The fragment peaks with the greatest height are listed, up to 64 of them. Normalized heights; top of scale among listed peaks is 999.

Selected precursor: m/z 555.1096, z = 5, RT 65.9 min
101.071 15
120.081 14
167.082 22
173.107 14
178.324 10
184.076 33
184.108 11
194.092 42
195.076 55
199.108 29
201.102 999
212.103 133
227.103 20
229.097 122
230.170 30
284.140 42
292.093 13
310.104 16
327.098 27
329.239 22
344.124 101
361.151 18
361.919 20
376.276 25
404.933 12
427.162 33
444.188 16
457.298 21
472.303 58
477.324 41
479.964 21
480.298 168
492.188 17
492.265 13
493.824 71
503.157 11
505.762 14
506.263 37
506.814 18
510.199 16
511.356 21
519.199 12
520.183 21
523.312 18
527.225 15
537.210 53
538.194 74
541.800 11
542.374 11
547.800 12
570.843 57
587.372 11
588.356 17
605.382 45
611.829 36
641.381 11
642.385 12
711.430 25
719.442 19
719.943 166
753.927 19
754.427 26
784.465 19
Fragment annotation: 472.303 = b4(2+) | 605.382 = y3 | 477.324 = y2 | 611.829 = b6(2+) | 230.170 = cleaved tag | 376.276 = y1 | 329.239 = b1 | 457.298 = b2 | 588.356 = y3-17 | 101.071 = Imm-Q | 120.081 = Imm-F | 547.800 = b5(2+) | 587.372 = y3-18
Proposed sequence: (tmt)-VQEK(tmt)C(triox)QLEINFNTLQTK(tmt)
ID confidence: 0.40
Other candidates: anything else, probability 0.60

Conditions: Source organism: Mus musculus. Sample details: strain: C57BL/6J; material: quadriceps muscle; extract: TiO2 phosphopeptide enrichment (acetyl-lysine flow-through); sex: male; mixed groups: young, aged, aged + Corylin, pooled reference. Proteolysis: trypsin. Source instrument: Orbitrap Fusion Lumos.